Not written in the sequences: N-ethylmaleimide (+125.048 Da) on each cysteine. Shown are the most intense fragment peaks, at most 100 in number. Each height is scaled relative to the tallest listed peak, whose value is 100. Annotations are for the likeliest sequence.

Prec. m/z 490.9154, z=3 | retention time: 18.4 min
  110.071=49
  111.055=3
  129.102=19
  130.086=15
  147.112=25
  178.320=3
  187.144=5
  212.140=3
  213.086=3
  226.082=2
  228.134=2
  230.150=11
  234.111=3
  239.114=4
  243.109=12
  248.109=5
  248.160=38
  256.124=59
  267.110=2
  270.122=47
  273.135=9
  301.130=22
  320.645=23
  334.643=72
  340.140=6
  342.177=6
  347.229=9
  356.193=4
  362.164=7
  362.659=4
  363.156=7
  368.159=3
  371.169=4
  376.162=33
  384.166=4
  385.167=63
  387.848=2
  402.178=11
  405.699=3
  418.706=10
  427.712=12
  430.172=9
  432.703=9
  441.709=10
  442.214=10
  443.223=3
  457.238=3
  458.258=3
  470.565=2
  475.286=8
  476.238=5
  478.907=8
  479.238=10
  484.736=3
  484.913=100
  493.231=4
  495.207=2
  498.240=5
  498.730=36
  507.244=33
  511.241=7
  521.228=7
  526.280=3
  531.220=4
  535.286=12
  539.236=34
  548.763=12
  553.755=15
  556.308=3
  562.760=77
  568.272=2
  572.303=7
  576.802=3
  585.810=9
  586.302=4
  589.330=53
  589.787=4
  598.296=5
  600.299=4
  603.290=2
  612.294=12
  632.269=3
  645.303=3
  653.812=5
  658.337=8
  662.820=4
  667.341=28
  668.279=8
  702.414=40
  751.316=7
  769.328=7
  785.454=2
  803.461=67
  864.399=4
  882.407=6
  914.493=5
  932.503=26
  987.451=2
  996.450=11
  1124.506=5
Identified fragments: y1 +K (147.11); y2 +T (248.16); y3 +V (347.23); y4 +Q (475.29); y5 +N (589.33); y6 +I (702.41); y7 +T (803.46); y8 +E (932.50); y9²⁺ +H (535.29); y10²⁺ +T (585.81); y11²⁺ +Y (667.34); b2 +HY (301.13); b3 +T (402.18); b4 +H (539.24); b4²⁺ (270.12); b5 +E (668.28); b5²⁺ (334.64); b6 +T (769.33); b6²⁺ (385.17); b7 +I (882.41); b7²⁺ (441.71); b8 +N (996.45); b8²⁺ (498.73); b9 +Q (1124.51); b9²⁺ (562.76); b10²⁺ +V (612.29); b11²⁺ +T (662.82); y1-H2O (129.10); y1-NH3 (130.09); y2-H2O (230.15); y4-NH3 (458.26); y5-NH3 (572.30); y7-H2O (785.45); y8-H2O (914.49); y9-H2O²⁺ (526.28); y10-H2O²⁺ (576.80); y11-H2O²⁺ (658.34); b3-H2O (384.17); b4-H2O (521.23); b6-H2O (751.32); b6-H2O²⁺ (376.16); b7-H2O (864.40); b7-H2O²⁺ (432.70); b9-H2O²⁺ (553.76); b10-H2O²⁺ (603.29); b11-H2O²⁺ (653.81); a2 (273.14); a4 (511.24); parent-H2O³⁺ (484.91); int IN (228.13); int TH (239.11); int NQ (243.11); int HE (267.11); int NQV (342.18); int INQ (356.19); int THE (368.16); int NQVT (443.22); int TINQ (457.24); int YTHE (531.22); imm H (110.07); b7²⁺ M+1 (442.21)
Peptide candidates:
- HYTHETINQVTK, near certain, 99%
Theoretical neutral mass: 1469.7263 Da; Mass error: -1.3 ppm; Matched intensity: 80%; Bonds covered: 11 of 11; Residues the ladder does not order: none

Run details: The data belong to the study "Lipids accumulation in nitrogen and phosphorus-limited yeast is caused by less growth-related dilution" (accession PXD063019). Organisms in this study: Yarrowia lipolytica and Rhodotorula toruloides. Recorded for this sample: strain: IFO0880; material: cells; method: label-free data-dependent acquisition, Orbitrap Fusion Lumos. The peptides result from digestion with trypsin. MS/MS fragmentation: HCD.